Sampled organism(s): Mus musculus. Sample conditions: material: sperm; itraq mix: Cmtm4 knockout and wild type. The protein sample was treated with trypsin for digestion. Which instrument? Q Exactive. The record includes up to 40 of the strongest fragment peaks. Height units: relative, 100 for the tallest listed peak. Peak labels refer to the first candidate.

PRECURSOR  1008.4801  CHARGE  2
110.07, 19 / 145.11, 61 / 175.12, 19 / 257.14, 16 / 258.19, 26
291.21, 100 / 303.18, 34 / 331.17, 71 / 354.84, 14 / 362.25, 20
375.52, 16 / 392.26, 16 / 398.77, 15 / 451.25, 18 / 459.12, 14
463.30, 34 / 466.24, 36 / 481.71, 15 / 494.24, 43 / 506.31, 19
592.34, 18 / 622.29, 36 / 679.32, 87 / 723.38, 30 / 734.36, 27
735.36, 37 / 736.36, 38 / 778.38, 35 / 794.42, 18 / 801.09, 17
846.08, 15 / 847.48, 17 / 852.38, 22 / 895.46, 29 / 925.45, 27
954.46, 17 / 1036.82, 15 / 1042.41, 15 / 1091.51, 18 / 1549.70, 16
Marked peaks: y1 = 291.21, y2 = 362.25, y3 = 463.30, y4 = 592.34, y5 = 723.38, y6 = 794.42, y7 = 954.46, y8 = 1091.51, b2 = 331.17, b3 = 494.24, b4 = 622.29, b5 = 679.32, b6 = 778.38, b7 = 925.45, a2 = 303.18, a3 = 466.24, imm(H) = 110.07, cleaved tag = 145.11
Putative peptide: (+144.10)-GEYQGVFHC(+57.02)AMETAK(+144.10) [0.99]
PTMs: an iTRAQ 4-plex tag on the N-terminus, carbamidomethylation on C9 and an iTRAQ 4-plex tag on K15 | Formula: C82[13C]6H134N22[15N]2O26S2 | Share of listed intensity explained: 62% | Cleavages seen: 13 of 14 | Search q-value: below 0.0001 | Species: Mus musculus | Observed mass: 2014.946 Da | Stretches of unproven order: G1-E2